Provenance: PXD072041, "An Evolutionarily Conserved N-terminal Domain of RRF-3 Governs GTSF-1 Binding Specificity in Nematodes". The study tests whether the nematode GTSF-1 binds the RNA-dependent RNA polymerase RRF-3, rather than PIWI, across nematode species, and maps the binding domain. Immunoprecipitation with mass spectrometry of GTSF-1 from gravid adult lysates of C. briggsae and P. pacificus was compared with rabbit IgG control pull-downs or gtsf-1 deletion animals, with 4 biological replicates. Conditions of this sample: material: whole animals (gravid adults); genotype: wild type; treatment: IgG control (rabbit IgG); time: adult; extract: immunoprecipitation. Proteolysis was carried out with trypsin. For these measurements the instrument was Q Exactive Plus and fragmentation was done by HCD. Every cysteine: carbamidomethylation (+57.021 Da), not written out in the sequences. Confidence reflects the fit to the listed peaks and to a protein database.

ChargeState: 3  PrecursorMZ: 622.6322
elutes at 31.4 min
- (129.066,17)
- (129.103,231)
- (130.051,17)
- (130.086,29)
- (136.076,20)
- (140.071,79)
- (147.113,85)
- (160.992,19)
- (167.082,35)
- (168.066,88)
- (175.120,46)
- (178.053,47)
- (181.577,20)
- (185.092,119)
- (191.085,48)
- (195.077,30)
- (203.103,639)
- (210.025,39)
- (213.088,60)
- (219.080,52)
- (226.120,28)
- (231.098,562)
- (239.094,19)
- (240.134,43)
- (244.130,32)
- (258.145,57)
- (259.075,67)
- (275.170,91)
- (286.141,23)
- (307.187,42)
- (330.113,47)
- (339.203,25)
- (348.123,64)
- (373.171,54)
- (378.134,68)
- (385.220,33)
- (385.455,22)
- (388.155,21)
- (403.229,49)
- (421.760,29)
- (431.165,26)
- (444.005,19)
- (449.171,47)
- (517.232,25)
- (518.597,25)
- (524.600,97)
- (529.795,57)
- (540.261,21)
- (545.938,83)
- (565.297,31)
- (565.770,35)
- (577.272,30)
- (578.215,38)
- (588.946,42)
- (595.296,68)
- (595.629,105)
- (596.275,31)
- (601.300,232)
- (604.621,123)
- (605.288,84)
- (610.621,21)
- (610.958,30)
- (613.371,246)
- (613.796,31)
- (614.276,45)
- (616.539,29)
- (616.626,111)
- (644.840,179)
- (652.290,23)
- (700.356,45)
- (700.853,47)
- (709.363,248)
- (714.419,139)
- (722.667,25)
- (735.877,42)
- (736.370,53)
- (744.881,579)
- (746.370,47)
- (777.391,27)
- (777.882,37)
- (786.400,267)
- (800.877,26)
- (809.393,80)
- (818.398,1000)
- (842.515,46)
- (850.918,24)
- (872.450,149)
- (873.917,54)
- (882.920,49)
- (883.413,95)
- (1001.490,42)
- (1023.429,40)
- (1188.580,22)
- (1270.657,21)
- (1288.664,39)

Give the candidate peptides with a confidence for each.
TEM(ox)AETESEKTPLQQK, 99%

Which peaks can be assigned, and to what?
y1: 147.113
y2: 275.170
y3: 403.229
y5: 613.371
y5²⁺: 307.187
y6: 714.419
y7: 842.515
y7²⁺: 421.760
y9²⁺: 529.795
y11: 1288.664
y11²⁺: 644.840
y12²⁺: 709.363
y13²⁺: 744.881
y14²⁺: 818.398
y14³⁺: 545.938
y15²⁺: 882.920
y15³⁺: 588.946
b2: 231.098
b3: 378.134
b4: 449.171
b5: 578.215
y1-H2O: 129.103
y1-NH3: 130.086
y2-NH3: 258.145
y3-H2O: 385.220
y11-H2O: 1270.657
y12-H2O²⁺: 700.356
y12-NH3²⁺: 700.853
y13-H2O²⁺: 735.877
y13-NH3²⁺: 736.370
y14-CH4SO²⁺: 786.400
y14-H2O²⁺: 809.393
y15-CH4SO²⁺: 850.918
y15-H2O²⁺: 873.917
b2-H2O: 213.088
b4-H2O: 431.165
a2: 203.103
prec-CH4SO³⁺: 601.300
prec-H2O³⁺: 616.626
internal M(ox)A-CO: 191.085
internal M(ox)A: 219.080
internal EM(ox)A-H2O: 330.113
internal PLQ: 339.203
internal EM(ox)A: 348.123